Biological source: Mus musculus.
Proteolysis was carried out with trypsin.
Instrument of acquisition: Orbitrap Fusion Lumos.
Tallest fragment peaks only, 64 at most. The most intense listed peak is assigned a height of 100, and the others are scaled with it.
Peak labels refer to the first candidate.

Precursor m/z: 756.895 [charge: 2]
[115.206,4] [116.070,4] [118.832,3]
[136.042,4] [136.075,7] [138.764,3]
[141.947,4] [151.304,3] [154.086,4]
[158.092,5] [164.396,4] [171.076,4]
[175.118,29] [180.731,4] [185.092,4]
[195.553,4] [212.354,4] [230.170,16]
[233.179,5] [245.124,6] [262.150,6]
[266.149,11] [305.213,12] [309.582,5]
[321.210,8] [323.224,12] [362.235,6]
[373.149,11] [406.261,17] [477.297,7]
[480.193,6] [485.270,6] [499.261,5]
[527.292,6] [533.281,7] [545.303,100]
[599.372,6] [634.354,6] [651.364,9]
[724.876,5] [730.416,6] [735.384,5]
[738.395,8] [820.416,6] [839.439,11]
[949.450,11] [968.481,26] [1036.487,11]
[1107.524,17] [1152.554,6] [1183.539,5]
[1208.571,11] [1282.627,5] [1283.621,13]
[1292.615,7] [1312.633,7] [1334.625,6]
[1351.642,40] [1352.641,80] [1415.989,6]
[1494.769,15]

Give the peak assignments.
- 175.118: y1
- 262.150: y2
- 545.303: y5
- 949.450: y9
- 1036.487: y10
- 1107.524: y11
- 406.261: b1
- 477.297: b2
- 651.364: b4
- 738.395: b5
- 839.439: b6
- 968.481: b7
- 158.092: y1-NH3
- 245.124: y2-NH3
- 527.292: y5-H2O
- 185.092: internal-PS
- 305.213: tag ion

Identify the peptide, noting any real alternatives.
[TMTpro]-TASSSTEPSVSR
Est. probability: 0.99

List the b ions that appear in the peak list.
b1, b2, b4, b5, b6 and b7.